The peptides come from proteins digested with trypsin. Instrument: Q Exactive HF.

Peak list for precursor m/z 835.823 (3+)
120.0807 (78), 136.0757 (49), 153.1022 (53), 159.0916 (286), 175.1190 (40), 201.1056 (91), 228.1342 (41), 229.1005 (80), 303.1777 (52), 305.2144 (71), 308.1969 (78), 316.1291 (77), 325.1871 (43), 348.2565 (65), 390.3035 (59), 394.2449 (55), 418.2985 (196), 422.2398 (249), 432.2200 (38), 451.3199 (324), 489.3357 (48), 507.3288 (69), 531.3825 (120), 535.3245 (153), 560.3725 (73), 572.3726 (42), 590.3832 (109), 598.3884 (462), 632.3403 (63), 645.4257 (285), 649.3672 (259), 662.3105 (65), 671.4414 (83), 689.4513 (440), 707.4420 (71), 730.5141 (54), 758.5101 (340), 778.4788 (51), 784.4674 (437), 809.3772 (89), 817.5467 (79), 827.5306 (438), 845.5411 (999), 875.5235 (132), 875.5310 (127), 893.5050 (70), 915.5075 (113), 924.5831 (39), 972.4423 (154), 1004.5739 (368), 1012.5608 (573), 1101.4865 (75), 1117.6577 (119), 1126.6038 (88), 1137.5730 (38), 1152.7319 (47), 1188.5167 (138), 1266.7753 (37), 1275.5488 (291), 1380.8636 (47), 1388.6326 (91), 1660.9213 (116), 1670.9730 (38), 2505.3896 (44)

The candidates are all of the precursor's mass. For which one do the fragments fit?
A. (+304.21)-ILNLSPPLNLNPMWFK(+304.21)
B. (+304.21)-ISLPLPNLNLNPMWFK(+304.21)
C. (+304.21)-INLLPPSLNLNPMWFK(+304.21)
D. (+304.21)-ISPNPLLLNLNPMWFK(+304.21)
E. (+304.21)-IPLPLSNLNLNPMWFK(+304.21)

(+304.21)-ILNLSPPLNLNPMWFK(+304.21), candidate A. Matching the b and y ions to the spectrum gives 14 for A, 9 for B, 11 for C, 9 for D and 9 for E.

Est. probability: 0.99
Fragment ions: y1 at 451.3199, y2 at 598.3884, y3 at 784.4674, y4 at 915.5075, y5 at 1012.5608, y6 at 1126.6038, y11 at 1660.9213, b1 at 418.2985, b2 at 531.3825, b3 at 645.4257, b4 at 758.5101, b5 at 845.5411, b8 at 1152.7319, b9 at 1266.7753, b5-18 at 827.5306, b6-18 at 924.5831, a1 at 390.3035, a4 at 730.5141, a5 at 817.5467, int PM-28 at 201.1056, int LN at 228.1342, int PM at 229.1005, int PPL at 308.1969, int PLN at 325.1871, int PPLN at 422.2398, int PPLNL at 535.3245, int PPLNLN at 649.3672, imm(F) at 120.0807, imm(W) at 159.0916, cleaved tag at 305.2144